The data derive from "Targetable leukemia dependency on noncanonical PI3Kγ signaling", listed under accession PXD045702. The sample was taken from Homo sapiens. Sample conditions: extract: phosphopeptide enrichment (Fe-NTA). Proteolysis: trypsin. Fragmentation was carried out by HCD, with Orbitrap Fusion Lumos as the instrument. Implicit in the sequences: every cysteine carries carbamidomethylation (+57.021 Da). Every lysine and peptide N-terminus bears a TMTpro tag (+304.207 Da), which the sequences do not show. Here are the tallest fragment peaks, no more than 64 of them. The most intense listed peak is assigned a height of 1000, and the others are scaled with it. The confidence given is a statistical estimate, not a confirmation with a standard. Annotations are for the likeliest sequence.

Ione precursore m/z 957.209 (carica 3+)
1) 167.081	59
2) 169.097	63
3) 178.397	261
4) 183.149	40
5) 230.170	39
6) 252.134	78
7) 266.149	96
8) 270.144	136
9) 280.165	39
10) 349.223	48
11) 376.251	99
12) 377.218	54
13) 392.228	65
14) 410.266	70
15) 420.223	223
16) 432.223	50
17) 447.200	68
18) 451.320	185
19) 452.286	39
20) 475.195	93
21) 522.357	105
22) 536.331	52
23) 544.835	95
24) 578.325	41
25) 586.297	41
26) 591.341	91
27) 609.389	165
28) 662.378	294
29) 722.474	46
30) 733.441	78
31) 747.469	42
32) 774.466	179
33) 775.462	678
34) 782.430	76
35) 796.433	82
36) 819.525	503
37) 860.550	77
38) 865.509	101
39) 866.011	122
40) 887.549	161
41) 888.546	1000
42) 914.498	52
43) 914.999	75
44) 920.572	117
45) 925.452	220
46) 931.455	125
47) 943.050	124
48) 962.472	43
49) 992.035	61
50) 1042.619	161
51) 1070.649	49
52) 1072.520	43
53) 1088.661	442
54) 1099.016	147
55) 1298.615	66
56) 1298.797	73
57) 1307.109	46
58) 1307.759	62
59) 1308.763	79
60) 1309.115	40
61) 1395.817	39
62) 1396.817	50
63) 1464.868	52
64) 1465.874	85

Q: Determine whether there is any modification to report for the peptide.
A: Yes. Reportable: phosphorylation on S14.

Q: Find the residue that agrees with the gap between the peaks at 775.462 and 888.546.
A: It works out to 113.084, which fits leucine or isoleucine (L/I) (residue mass 113.084).

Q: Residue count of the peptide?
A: Length: 24 residues.

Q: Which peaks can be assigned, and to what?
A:
* 169.10 = int PA
* 252.13 = int PGP
* 266.15 = int PPA
* 270.14 = int PAT
* 376.25 = b1+
* 410.27 = y5++
* 420.22 = int PGPPA
* 451.32 = y1+
* 475.20 = int PS(ph)PL
* 522.36 = y2+
* 544.84 = y8++
* 591.34 = b4+
* 609.39 = y3+
* 662.38 = b5+
* 722.47 = y4+
* 747.47 = a6+
* 775.46 = b6+
* 819.53 = y5+
* 860.55 = a7+
* 865.51 = y15-H3PO4++
* 866.01 = y15-H3PO4++ M+1
* 888.55 = b7+
* 914.50 = y15++
* 915.00 = y15++ M+1
* 920.57 = y6+
* 1042.62 = b9+
* 1070.65 = y8-H2O+
* 1088.66 = y8+
* 1298.80 = y10+
* 1307.76 = b12+
* 1308.76 = b12+ M+1
* 1464.87 = y12-H3PO4+
* 1465.87 = y12-H3PO4+ M+1

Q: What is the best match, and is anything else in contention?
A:
1) AGGTALLPGPPAPS(ph)PLPATPLSAK, probability 99%

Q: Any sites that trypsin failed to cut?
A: Zero.